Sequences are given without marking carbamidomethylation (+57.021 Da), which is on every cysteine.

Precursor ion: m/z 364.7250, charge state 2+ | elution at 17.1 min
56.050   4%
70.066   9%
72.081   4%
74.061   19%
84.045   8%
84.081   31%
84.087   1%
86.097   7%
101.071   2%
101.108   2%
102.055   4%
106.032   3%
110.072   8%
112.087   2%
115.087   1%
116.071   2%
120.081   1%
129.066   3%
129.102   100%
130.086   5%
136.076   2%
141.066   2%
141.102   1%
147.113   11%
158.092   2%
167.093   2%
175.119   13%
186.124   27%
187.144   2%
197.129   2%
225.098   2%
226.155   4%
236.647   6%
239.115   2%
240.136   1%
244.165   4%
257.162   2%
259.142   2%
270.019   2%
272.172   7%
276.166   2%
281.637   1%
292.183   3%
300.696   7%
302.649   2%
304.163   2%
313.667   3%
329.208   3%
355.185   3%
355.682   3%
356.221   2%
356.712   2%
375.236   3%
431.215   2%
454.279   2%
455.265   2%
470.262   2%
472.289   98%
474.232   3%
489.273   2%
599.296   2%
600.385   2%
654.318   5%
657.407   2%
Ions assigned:
  175.12 y1+
  276.17 y2+
  375.24 y3+
  472.29 y4+
  236.65 y4++
  600.39 y5+
  300.70 y5++
  657.41 y6+
  329.21 y6++
  129.07 b2+
  257.16 b3+
  158.09 y1-NH3+
  259.14 y2-NH3+
  454.28 y4-H2O+
  455.27 y4-NH3+
  292.18 y5-NH3++
  240.14 b3-NH3+
  101.07 a2+
  70.07 imm. P
  72.08 imm. V
  74.06 imm. T
  84.08 imm. K-NH3
  101.11 imm. K
  112.09 imm. R-NH3
Candidates, best first:
  AGKPVTR - confident
Monoisotopic mass: 727.4341 Da; Precursor error: +1.9 ppm; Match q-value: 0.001; Protein: E3 ubiquitin-protein ligase Hakai (CBLL1, Q75N03); Residues: 193-199; Order not shown by the fragments: none

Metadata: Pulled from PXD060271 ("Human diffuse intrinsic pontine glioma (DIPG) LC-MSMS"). The material is from Homo sapiens. Experimental condition: material: cells; extract: anti-Flag immunoprecipitation. The digesting enzyme was trypsin. Instrument used: Q Exactive HF. Fragmentation used: HCD.